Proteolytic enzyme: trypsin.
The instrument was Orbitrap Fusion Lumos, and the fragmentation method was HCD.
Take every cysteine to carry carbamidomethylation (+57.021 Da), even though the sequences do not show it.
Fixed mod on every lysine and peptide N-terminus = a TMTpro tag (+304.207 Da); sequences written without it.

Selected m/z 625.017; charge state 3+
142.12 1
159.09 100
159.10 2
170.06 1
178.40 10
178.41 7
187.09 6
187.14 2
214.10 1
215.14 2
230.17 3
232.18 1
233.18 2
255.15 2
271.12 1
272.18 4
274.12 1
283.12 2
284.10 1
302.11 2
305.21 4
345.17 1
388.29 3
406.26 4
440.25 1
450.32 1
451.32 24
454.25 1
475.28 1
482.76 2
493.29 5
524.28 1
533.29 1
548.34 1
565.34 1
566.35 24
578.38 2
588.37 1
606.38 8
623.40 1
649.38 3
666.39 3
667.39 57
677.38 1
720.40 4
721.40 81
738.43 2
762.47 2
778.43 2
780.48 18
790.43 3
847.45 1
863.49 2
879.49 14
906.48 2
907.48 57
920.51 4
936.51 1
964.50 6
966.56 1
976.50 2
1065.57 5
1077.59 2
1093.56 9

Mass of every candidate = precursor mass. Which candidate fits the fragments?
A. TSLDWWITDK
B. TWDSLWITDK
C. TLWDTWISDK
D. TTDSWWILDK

A - TSLDWWITDK. The b and y ions that match come to 11 for A, 8 for B, 3 for C and 3 for D.

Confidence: very strong
Fragment matches:
159.09	imm W
187.14	int. IT-CO
215.14	int. IT
274.12	int. DW-CO
302.11	int. DW
305.21	whole tag
406.26	b1
451.32	y1
475.28	b2-H2O
493.29	b2
548.34	y2-H2O
566.35	y2
578.38	a3
588.37	b3-H2O
606.38	b3
649.38	y3-H2O
667.39	y3
721.40	b4
762.47	y4-H2O
780.48	y4
879.49	a5
907.48	b5
966.56	y5
1065.57	a6
1093.56	b6